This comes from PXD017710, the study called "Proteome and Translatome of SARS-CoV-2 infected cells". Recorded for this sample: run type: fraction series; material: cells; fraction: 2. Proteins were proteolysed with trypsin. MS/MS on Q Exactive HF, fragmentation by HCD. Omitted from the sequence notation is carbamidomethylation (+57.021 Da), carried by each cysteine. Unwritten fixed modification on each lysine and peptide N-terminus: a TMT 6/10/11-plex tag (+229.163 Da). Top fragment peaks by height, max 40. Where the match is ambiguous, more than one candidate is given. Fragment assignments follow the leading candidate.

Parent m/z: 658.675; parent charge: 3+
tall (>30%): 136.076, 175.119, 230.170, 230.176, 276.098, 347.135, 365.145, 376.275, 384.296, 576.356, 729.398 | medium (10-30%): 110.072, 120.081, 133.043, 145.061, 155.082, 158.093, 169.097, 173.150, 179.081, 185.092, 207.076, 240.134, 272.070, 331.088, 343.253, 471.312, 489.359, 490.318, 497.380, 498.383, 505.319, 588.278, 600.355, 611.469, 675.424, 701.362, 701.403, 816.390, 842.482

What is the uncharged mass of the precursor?
1973.003 Da, the result of (m/z minus 1.00728) times 3.

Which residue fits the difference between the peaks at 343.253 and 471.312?
The gap equals 128.059 and corresponds to glutamine (Q), which has a residue mass of 128.059.

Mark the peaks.
| m/z | ion |
|---|---|
| 175.119 | y1 |
| 588.278 | y4 |
| 701.362 | y5 |
| 816.390 | y6 |
| 343.253 | b1 |
| 471.312 | b2 |
| 600.355 | b3 |
| 729.398 | b4 |
| 842.482 | b5 |
| 158.093 | y1-NH3 |
| 701.403 | a4 |
| 136.076 | Y immonium |
| 230.170 | intact tag |

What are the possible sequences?
1. LQEELNTTDLYSYR	0.99